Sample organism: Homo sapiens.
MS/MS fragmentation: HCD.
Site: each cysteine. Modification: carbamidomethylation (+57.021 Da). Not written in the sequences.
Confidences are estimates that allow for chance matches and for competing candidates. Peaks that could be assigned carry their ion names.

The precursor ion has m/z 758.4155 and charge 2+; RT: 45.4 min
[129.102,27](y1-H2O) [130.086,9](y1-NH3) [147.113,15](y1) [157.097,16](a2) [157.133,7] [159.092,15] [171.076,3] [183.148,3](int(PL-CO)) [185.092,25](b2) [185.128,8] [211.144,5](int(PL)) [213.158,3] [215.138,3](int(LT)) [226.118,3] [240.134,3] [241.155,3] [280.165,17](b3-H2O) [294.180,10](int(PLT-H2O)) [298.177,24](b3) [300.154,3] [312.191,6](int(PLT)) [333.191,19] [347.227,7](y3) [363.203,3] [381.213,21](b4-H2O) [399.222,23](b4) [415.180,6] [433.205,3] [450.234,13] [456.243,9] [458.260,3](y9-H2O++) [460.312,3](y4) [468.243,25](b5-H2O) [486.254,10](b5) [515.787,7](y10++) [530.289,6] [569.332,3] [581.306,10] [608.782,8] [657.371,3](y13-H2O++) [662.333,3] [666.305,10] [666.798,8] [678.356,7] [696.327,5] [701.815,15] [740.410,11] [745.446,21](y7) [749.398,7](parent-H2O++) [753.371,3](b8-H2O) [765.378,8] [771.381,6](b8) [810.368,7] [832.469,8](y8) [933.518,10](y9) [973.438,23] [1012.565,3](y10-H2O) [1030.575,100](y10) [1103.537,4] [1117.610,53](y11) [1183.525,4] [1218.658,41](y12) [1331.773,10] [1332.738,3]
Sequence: SPLTSPTSPSTLSLK, secure, 99%
Elemental formula: C66H114N16O24
Organism: Homo sapiens
Observed mass: 1514.816 Da
Order taken from the database: S1-P2, P9-T11, S13-L14